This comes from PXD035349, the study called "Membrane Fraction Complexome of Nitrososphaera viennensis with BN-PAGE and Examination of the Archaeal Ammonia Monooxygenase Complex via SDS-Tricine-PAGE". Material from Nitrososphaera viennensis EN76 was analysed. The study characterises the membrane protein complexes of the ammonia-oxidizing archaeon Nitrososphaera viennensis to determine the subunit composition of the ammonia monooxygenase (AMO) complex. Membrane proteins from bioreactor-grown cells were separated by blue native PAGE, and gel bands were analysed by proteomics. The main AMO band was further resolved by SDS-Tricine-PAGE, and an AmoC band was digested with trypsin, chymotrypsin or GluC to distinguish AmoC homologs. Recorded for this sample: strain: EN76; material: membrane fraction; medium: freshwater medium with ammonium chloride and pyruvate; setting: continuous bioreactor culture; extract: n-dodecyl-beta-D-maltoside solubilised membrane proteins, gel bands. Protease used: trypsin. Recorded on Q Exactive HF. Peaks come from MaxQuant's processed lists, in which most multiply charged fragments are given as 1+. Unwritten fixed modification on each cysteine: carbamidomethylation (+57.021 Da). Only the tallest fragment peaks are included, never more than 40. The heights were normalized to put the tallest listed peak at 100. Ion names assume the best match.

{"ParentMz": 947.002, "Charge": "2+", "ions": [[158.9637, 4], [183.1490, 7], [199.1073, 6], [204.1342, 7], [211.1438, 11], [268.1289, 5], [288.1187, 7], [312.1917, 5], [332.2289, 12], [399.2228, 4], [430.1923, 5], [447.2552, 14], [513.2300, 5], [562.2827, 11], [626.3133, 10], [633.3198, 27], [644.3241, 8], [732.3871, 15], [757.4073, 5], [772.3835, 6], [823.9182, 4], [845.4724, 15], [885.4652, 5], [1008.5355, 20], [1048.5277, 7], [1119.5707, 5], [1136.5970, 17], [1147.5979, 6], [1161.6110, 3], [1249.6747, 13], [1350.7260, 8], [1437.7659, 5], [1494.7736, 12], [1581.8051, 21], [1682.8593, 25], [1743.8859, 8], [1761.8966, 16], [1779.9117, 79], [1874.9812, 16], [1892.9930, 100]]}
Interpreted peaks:
mz,ion
204.1342,y2 +GK
332.2289,y3 +K
447.2552,y4 +D
562.2827,y5 +D
633.3198,y6 +A
732.3871,y7 +V
845.4724,y8 +L
1008.5355,y9 +Y
1136.5970,y10 +Q
1249.6747,y11 +I
1350.7260,y12 +T
1437.7659,y13 +S
1494.7736,y14 +G
1581.8051,y15 +S
1682.8593,y16 +T
1779.9117,y17 +P
211.1438,b2 +IP
312.1917,b3 +T
399.2228,b4 +S
644.3241,b7 +GST
757.4073,b8 +I
885.4652,b9 +Q
1048.5277,b10 +Y
1161.6110,b11 +L
1119.5707,y10-NH3
1761.8966,y17-H2O
626.3133,b7-H2O
183.1490,a2
1892.9930,precursor
199.1073,internal PT
430.1923,internal ADDK
Best candidate: IPTSGSTIQYLVADDKGK, probability 99%
PTMs: none
Calculated mass: 1891.9891 Da
Explained intensity: 89%
Backbone bonds with an ion: 16 of 17
Protein's organism: Nitrososphaera viennensis
Stretches of unproven order: G17-K18